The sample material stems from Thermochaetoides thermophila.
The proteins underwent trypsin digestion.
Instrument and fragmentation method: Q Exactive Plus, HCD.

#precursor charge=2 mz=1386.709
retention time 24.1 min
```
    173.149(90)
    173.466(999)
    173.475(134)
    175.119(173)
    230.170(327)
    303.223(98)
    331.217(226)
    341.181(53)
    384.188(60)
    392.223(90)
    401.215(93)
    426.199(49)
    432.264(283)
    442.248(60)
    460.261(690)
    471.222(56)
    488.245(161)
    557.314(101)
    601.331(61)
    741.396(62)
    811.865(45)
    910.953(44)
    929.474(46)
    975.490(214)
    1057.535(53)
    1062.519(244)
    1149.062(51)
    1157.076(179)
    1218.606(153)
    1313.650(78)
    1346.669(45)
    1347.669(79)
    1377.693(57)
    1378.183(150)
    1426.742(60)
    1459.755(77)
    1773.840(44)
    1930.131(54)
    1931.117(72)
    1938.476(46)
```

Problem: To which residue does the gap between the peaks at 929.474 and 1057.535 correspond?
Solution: A residue mass of 128.059, that of glutamine (Q), matches the observed gap of 128.061.

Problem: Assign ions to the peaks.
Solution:
y1: 175.119
cleaved tag: 230.170
a1: 303.223
b1: 331.217
GVSP internal: 341.181
y3-NH3: 384.188
y3: 401.215
a2: 432.264
b2-H2O: 442.248
b2: 460.261
y4-NH3: 471.222
y4: 488.245
b3: 557.314
y5: 601.331
b5: 741.396
b7: 929.474
y8: 975.490
b8: 1057.535
y9: 1062.519
y21^2: 1157.076
y11: 1218.606
b10: 1313.650
y12: 1346.669
p-H2O^2: 1377.693
p-NH3^2: 1378.183
b11: 1426.742
y13: 1459.755

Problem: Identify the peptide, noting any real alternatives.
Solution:
1) [+229.1629]-TEPPSSTQQQLQGVSPNYISPER 99%

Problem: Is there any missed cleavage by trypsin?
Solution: It has none.

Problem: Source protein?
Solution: non-specific serine/threonine protein kinase (CTHT_0023350, G0S4S4, Chaetomium thermophilum), residues 311 to 333.

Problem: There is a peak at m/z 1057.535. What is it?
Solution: The ion b8 gives the peak at m/z 1057.535; it corresponds to the first 8 residues (TEPPSSTQ), charge 1+.